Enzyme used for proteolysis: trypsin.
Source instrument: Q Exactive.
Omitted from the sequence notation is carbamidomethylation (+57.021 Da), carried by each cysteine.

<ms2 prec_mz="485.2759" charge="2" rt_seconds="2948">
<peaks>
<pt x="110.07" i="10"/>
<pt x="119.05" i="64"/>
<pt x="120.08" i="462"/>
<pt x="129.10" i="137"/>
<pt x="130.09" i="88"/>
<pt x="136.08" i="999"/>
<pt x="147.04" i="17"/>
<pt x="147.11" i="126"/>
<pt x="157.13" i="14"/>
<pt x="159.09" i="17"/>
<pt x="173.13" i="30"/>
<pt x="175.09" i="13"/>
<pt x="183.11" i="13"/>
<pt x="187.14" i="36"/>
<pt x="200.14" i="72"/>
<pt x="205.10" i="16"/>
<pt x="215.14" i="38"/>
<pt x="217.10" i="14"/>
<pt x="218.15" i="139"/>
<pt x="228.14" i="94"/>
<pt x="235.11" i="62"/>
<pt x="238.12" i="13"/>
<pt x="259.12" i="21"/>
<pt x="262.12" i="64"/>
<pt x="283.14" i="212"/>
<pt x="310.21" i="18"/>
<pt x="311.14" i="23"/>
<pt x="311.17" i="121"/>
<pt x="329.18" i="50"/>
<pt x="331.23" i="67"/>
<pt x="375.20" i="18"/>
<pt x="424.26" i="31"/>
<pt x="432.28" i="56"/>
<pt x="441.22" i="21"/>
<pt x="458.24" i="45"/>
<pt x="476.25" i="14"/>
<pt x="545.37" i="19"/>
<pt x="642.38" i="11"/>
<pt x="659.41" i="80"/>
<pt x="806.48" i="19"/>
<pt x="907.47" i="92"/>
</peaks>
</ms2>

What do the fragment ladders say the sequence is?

The precursor's neutral mass is 968.537 Da, given m/z 485.2759 and charge 2+.

y ladder (C-terminus first), start = water + proton (19.018):
y1 147.11: +128.09 = K
y2 218.15: +71.04 = A
y3 331.23: +113.08 = L/I
y4 432.28: +101.05 = T
y5 545.37: +113.09 = L/I
y6 659.41: +114.04 = N
y7 806.48: +147.07 = F
Intact peptide (MH+) less the final y ion: 163.06 = Y

The matched peptide reads YFNLTIAK and has a calculated mass of 968.533 Da. Telling L from I takes more than these masses.

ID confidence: 0.99
Peak annotations: y1 +K = 147.11, y2 +A = 218.15, y3 +I = 331.23, y4 +T = 432.28, y5 +L = 545.37, y6 +N = 659.41, y7 +F = 806.48, b2 +YF = 311.14, y1-H2O = 129.10, y1-NH3 = 130.09, y2-H2O = 200.14, y6-NH3 = 642.38, a2 = 283.14, internal LT-CO = 187.14, internal LT = 215.14, internal NL = 228.14, internal FN = 262.12, internal NLT-H2O = 311.17, internal NLT = 329.18, internal FNL = 375.20, internal FNLT = 476.25, immonium F = 120.08, immonium Y = 136.08